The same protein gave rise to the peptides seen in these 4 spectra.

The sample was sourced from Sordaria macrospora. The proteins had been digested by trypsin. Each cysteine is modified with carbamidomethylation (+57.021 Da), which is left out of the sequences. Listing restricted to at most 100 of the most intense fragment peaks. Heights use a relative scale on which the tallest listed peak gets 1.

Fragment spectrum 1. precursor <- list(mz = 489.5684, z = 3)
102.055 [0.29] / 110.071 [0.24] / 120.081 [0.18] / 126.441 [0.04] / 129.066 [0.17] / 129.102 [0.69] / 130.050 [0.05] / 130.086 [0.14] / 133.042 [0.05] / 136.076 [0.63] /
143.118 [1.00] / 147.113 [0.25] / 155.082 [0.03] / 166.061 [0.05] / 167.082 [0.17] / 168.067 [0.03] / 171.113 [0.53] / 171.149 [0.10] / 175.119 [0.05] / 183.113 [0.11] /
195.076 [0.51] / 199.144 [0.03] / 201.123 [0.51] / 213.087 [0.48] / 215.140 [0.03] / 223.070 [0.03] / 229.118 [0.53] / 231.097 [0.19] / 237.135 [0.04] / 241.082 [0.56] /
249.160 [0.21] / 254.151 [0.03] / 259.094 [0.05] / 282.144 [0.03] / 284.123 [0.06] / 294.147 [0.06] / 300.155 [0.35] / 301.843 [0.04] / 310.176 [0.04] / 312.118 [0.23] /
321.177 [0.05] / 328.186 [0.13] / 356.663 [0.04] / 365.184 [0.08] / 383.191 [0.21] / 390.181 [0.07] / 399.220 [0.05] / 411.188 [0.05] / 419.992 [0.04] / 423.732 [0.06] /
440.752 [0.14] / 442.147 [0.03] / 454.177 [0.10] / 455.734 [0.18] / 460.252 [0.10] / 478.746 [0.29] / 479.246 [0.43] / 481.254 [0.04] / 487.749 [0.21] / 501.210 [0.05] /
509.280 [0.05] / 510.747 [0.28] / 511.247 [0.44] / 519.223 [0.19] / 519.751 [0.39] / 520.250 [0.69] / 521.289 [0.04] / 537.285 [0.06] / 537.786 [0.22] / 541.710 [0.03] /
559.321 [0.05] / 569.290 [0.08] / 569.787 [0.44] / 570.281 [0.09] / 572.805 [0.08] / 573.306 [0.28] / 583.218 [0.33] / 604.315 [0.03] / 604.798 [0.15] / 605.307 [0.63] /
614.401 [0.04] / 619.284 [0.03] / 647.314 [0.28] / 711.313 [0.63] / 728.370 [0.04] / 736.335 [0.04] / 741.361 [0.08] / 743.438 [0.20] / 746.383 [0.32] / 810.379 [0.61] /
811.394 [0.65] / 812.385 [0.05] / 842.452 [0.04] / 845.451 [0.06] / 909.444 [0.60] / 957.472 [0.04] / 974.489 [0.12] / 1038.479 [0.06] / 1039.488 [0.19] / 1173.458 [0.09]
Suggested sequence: EEAVEVVKECM[Oxidation]K (0.99)
Annotated peaks: 102.055 a1; 129.102 y1-H2O; 130.086 y1-NH3; 133.042 immonium C(cam); 147.113 y1; 231.097 a2; 241.082 b2-H2O; 259.094 b2; 282.144 int(EAV-H2O); 294.147 y2; 300.155 int(EAV); 310.176 int(VEV-H2O); 312.118 b3-H2O; 328.186 int(VEV); 390.181 y3-CH4SO; 399.220 int(AVEV); 411.188 b4-H2O; 454.177 y3; 487.749 y8-CH4SO++; 510.747 y8-H2O++; 511.247 y8-NH3++; 519.223 y4-CH4SO; 519.751 y8++; 537.285 y9-CH4SO++; 569.290 y9++; 572.805 y10-CH4SO++; 583.218 y4; 604.798 y10++; 647.314 y5-CH4SO; 711.313 y5; 746.383 y6-CH4SO; 810.379 y6; 845.451 y7-CH4SO; 909.444 y7; 974.489 y8-CH4SO; 1038.479 y8

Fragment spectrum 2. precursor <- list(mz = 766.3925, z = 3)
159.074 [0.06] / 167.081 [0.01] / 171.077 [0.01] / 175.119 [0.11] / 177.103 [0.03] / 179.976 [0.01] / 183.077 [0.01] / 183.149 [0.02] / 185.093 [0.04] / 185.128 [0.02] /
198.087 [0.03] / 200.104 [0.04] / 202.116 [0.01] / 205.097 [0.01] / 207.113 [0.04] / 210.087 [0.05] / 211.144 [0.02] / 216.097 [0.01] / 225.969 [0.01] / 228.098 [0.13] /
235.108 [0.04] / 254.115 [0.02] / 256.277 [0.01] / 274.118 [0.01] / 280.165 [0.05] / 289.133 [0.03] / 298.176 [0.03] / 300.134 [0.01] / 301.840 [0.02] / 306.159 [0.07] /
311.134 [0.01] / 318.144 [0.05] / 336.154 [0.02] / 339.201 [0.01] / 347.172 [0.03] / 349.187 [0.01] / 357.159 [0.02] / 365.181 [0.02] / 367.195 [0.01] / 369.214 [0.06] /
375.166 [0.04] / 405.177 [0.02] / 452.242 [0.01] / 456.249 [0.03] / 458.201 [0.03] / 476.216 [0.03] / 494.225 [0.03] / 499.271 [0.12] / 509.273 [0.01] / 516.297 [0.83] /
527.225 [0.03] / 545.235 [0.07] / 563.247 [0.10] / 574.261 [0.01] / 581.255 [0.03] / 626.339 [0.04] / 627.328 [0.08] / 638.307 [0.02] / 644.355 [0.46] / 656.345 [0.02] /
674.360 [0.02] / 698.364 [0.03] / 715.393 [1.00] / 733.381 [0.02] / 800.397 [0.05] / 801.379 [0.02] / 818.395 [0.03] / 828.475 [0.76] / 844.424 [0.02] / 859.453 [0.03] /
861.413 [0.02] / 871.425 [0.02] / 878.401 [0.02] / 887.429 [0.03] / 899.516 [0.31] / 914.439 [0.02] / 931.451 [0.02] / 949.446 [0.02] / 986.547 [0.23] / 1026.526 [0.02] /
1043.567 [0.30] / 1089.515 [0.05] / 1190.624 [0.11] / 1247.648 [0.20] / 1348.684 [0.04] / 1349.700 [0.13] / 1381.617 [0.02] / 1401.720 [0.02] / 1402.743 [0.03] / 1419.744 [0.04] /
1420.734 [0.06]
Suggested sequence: GTSFTSPSLATGFGSALAQPIMR (0.99)
Annotated peaks: 159.074 b2; 167.081 int(SP-H2O); 175.119 y1; 177.103 int(GF-CO); 183.149 int(PI-CO); 185.093 int(SP); 185.128 int(LA); 198.087 int(GSA-H2O); 200.104 int(AQ); 205.097 int(GF); 207.113 int(SF-CO); 211.144 int(PI); 216.097 int(GSA); 228.098 b3-H2O; 235.108 int(SF); 280.165 int(PSL-H2O); 289.133 y2-NH3; 298.176 int(PSL); 306.159 y2; 318.144 int(TSF-H2O); 336.154 int(TSF); 339.201 int(QPI); 369.214 int(PSLA); 375.166 b4-H2O; 476.216 b5-H2O; 494.225 b5; 499.271 y4-NH3; 516.297 y4; 563.247 b6-H2O; 581.255 b6; 627.328 y5-NH3; 644.355 y5; 698.364 y6-NH3; 715.393 y6; 828.475 y7; 899.516 y8; 931.451 b10-H2O; 986.547 y9; 1026.526 y20++; 1043.567 y10; 1089.515 b12-H2O; 1190.624 y11; 1247.648 y12; 1348.684 y13; 1401.720 y14-H2O; 1419.744 y14

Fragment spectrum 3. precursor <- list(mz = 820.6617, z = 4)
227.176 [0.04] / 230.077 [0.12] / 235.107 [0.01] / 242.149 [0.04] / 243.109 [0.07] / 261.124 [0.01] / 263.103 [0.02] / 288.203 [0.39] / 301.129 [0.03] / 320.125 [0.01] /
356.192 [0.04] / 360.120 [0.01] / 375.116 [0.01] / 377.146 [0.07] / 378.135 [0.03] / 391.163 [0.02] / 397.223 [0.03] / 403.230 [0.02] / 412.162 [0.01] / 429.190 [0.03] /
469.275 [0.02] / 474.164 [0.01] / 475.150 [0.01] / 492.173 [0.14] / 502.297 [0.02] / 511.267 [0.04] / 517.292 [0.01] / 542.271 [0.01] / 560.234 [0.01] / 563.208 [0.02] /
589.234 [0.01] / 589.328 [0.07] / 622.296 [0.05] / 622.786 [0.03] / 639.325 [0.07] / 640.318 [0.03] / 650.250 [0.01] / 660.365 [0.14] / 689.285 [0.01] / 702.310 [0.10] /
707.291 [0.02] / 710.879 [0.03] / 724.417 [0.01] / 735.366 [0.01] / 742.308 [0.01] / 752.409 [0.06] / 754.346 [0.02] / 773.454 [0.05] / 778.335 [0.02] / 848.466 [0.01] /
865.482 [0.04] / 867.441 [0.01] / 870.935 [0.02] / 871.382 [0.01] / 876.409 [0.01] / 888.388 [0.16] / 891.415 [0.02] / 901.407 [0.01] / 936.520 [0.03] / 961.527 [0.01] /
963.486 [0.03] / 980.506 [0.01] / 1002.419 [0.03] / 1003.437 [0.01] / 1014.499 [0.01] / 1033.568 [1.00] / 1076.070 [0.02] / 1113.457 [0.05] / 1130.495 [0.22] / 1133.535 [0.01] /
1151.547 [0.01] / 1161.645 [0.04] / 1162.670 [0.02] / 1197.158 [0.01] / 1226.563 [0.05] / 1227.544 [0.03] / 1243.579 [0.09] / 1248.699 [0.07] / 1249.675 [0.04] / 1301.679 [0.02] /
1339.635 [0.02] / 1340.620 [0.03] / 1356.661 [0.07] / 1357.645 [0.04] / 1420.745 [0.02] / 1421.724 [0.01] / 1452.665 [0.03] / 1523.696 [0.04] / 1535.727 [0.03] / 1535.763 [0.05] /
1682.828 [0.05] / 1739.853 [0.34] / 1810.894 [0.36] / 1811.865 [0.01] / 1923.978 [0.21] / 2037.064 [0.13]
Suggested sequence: NDFDPLWNQLLIAGFDGDSKPYLASVDLR (0.99)
Annotated peaks: 227.176 int(LL); 230.077 b2; 235.107 int(DF-CO); 242.149 int(QL); 243.109 int(NQ); 261.124 int(PY); 263.103 int(DF); 288.203 y2; 301.129 int(WN); 320.125 int(GFD); 356.192 int(NQL); 360.120 b3-NH3; 375.116 int(DGDS); 377.146 b3; 391.163 int(AGFD); 397.223 int(PLW); 403.230 y3; 429.190 int(WNQ); 469.275 int(NQLL); 474.164 b4-H2O; 475.150 b4-NH3; 492.173 b4; 502.297 y4; 511.267 int(PLWN); 517.292 y9++; 542.271 int(LWNQ); 589.234 b5; 589.328 y5; 639.325 int(PLWNQ); 660.365 y6; 702.310 b6; 710.879 y13++; 752.409 int(PLWNQL); 773.454 y7; 888.388 b7; 936.520 y8; 1002.419 b8; 1033.568 y9; 1113.457 b9-NH3; 1130.495 b9; 1161.645 y10; 1226.563 b10-NH3; 1243.579 b10; 1248.699 y11; 1339.635 b11-NH3; 1356.661 b11; 1420.745 y13; 1535.763 y14; 1682.828 y15; 1739.853 y16; 1810.894 y17; 1923.978 y18; 2037.064 y19

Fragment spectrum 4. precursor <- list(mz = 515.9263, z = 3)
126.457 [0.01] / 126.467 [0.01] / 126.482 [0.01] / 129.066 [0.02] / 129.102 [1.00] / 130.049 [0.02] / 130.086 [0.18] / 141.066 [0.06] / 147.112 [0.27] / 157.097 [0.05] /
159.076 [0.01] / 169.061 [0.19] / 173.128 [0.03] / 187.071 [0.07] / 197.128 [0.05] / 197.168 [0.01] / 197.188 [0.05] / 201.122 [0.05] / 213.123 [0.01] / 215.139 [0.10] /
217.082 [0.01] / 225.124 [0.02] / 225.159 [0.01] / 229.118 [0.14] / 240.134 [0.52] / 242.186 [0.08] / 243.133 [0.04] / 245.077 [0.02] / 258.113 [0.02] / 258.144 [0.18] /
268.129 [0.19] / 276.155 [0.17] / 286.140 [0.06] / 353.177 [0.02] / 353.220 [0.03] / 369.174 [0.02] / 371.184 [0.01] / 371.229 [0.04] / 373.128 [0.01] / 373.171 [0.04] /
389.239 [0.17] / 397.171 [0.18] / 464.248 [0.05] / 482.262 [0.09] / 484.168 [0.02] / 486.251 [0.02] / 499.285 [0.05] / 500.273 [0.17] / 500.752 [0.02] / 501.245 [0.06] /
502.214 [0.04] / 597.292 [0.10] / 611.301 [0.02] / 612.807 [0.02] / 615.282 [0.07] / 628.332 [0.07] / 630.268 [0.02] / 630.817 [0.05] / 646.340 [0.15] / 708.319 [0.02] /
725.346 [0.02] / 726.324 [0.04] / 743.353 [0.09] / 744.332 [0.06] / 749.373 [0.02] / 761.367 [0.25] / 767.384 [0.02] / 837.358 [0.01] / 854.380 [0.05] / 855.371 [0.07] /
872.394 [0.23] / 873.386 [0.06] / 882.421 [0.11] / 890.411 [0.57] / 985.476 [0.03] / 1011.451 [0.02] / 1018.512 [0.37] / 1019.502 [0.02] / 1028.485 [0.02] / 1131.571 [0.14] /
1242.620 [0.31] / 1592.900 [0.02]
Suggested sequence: EGVELKEDEQLEK (0.99)
Annotated peaks: 129.102 y1-H2O; 130.086 y1-NH3; 147.112 y1; 157.097 int(GV); 159.076 a2; 169.061 b2-H2O; 187.071 b2; 201.122 int(VE-CO); 215.139 int(EL-CO); 217.082 int(ED-CO); 225.124 int(EL-H2O); 229.118 int(VE); 242.186 int(LK); 243.133 int(EL); 245.077 int(ED); 258.144 a3; 268.129 b3-H2O; 276.155 y2; 286.140 b3; 371.229 y3-H2O; 373.171 int(KED); 389.239 y3; 397.171 b4-H2O; 499.285 y4-H2O; 500.273 y4-NH3; 500.752 y8-H2O++; 501.245 y8-NH3++; 502.214 int(KEDE); 628.332 y5-H2O; 630.817 y10++; 646.340 y5; 743.353 y6-H2O; 744.332 y6-NH3; 761.367 y6; 767.384 b7-H2O; 872.394 y7-H2O; 873.386 y7-NH3; 882.421 b8-H2O; 890.411 y7; 1011.451 b9-H2O; 1018.512 y8; 1242.620 y10-H2O

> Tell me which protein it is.
Proteasome subunit beta (SMACR_00313, A0A8S9A878).

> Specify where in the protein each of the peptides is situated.
NDFDPLWNQLLIAGFDGDSKPYLASVDLR (138-166), GTSFTSPSLATGFGSALAQPIMR (167-189), EEAVEVVKECMK (204-215), EGVELKEDEQLEK (236-248).

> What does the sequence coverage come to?
77 of its 265 residues (29%).